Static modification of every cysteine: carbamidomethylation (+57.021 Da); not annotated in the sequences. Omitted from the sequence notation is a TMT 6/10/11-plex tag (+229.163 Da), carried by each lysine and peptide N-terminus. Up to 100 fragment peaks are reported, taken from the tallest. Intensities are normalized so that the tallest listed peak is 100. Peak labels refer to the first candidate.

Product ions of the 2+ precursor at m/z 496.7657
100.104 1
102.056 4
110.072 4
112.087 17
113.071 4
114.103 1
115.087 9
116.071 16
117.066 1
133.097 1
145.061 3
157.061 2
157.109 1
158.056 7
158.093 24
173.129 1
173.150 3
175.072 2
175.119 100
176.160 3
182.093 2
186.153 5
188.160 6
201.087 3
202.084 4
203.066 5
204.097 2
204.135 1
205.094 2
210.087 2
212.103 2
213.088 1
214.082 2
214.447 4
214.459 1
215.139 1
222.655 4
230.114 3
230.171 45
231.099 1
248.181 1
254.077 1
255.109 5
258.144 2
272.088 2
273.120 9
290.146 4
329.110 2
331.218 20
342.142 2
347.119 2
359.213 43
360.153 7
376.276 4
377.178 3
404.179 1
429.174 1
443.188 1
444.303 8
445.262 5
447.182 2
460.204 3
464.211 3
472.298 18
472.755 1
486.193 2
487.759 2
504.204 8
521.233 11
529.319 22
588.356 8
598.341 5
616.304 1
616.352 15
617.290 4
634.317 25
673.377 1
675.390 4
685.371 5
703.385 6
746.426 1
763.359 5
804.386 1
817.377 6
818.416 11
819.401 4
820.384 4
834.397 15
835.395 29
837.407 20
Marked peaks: 175.119 = y1 +R, 290.146 = y2 +D, 377.178 = y3 +S, 464.211 = y4 +S, 521.233 = y5 +G, 634.317 = y6 +I, 359.213 = b1 +E, 472.298 = b2 +I, 529.319 = b3 +G, 616.352 = b4 +S, 703.385 = b5 +S, 818.416 = b6 +D, 157.109 = y1-H2O, 158.093 = y1-NH3, 273.120 = y2-NH3, 360.153 = y3-NH3, 447.182 = y4-NH3, 504.204 = y5-NH3, 616.304 = y6-H2O, 617.290 = y6-NH3, 598.341 = b4-H2O, 685.371 = b5-H2O, 331.218 = a1, 444.303 = a2, 588.356 = a4, 675.390 = a5, 487.759 = precursor-H2O^2+, 117.066 = internal GS-CO, 145.061 = internal GS, 157.061 = internal SS-H2O, 175.072 = internal SS, 203.066 = internal SD, 258.144 = internal IGS, 347.119 = internal GSSD, 102.056 = imm E, 112.087 = imm R-NH3, 230.171 = intact tag
Suggested sequence: EIGSSDR (prob. 99%)
Chemical formula: C37[13C]4H70N11[15N]O16; Theoretical neutral mass: 991.5137 Da; Precursor error: +3.1 ppm; Explained intensity: 68%; Bonds covered: 6 of 6; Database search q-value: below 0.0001; Measured neutral mass: 991.517 Da; Order not shown by the fragments: none

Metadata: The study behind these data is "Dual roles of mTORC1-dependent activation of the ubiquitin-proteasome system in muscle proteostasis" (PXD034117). Biological source: Mus musculus. Recorded for this sample: material: skeletal muscle. Proteolytic enzyme: trypsin. The spectra were recorded on Q Exactive HF.